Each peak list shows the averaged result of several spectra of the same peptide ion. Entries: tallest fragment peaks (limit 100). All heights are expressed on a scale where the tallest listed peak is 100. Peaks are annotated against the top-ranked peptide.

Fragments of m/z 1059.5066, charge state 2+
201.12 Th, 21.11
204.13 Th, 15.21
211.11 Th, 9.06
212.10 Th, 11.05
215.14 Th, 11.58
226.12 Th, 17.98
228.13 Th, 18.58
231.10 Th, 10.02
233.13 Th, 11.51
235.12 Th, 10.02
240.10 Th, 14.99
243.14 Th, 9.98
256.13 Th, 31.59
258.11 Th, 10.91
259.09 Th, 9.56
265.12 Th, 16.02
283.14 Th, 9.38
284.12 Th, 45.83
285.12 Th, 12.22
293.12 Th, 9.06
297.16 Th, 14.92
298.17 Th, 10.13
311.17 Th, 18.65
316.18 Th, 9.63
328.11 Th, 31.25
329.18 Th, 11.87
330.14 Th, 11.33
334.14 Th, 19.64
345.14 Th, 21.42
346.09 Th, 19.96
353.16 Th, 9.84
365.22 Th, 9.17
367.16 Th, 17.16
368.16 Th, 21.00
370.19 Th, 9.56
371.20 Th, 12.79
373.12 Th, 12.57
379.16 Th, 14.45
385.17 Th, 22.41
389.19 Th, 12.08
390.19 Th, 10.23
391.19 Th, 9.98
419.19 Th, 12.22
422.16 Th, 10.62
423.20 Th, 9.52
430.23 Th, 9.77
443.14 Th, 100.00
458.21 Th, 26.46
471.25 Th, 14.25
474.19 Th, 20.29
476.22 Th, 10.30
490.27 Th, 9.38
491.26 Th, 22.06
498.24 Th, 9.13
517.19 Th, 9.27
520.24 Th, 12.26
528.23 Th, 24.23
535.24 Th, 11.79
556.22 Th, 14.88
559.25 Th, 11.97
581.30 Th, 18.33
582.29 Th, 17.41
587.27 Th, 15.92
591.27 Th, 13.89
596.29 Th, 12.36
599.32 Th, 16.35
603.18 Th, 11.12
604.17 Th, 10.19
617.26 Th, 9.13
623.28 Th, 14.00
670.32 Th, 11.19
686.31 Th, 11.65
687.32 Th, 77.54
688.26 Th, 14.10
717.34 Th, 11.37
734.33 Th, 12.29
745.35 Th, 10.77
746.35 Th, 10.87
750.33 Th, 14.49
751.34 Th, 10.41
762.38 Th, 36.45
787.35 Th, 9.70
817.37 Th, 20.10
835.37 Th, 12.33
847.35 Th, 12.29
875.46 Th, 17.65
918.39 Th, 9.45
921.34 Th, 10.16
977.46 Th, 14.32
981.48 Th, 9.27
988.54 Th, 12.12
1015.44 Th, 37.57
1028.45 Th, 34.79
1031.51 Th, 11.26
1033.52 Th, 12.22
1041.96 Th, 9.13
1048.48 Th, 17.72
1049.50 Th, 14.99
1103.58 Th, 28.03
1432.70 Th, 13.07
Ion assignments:
* 687.32 = y6
* 847.35 = y7 +C[Carbamidomethyl]
* 918.39 = y8 +A
* 1015.44 = y9 +P
* 471.25 = b4
* 599.32 = b5 +Q
* 762.38 = b6 +Y
* 875.46 = b7 +I
* 988.54 = b8 +L
* 1103.58 = b9 +D
* 211.11 = b2-H2O
* 581.30 = b5-H2O
* 582.29 = b5-NH3
* 745.35 = b6-NH3
* 201.12 = a2
* 284.12 = DPA internal
* 328.11 = PDD internal
* 346.09 = DDD internal
* 371.20 = NKQ internal
* 373.12 = C[Carbamidomethyl]PD internal
* 443.14 = PDDD internal
* 556.22 = PDDDL internal
Best match: DINKQYILDPAC[Carbamidomethyl]PDDDLL
Confidence: 0.99
Modified residues: carbamidomethylation on C12; Molecular formula: C92H144N22O33S; Intensity explained: 35%; Backbone bonds with an ion: 9 of 17

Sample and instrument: The sample analysed here came from Zea mays. Fragment ions were generated by CID.